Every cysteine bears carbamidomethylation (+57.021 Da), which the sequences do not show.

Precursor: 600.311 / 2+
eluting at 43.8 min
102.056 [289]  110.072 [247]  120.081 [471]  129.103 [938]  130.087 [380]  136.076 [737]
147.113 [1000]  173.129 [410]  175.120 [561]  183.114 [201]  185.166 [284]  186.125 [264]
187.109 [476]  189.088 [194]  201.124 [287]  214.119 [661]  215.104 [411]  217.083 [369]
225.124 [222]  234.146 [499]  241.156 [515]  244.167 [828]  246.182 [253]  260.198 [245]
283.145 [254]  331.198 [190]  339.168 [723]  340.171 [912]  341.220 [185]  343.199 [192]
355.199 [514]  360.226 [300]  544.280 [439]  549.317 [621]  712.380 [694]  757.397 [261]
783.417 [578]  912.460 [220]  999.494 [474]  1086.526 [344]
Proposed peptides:
- LSSEAYGFVAR 0.99
Modified residues: none
Elemental formula: C54H82N14O17
Backbone bonds with an ion: 7 of 10
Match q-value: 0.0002
Taxon: Equus caballus
Observed mass: 1198.607 Da
Fragment assignments: 102.06 (immonium E), 120.08 (immonium F), 136.08 (immonium Y), 173.13 (a2), 175.12 (y1), 183.11 (b2-H2O), 201.12 (b2), 549.32 (y5), 712.38 (y6), 783.42 (y7), 912.46 (y8), 999.49 (y9), 1086.53 (y10)

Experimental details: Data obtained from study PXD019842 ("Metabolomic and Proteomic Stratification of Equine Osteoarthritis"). The sample was sourced from Equus caballus. Sample conditions: material: synovial fluid; extract: ProteoMiner depleted. Protein digestion was performed with trypsin. Analysis was carried out on Q Exactive.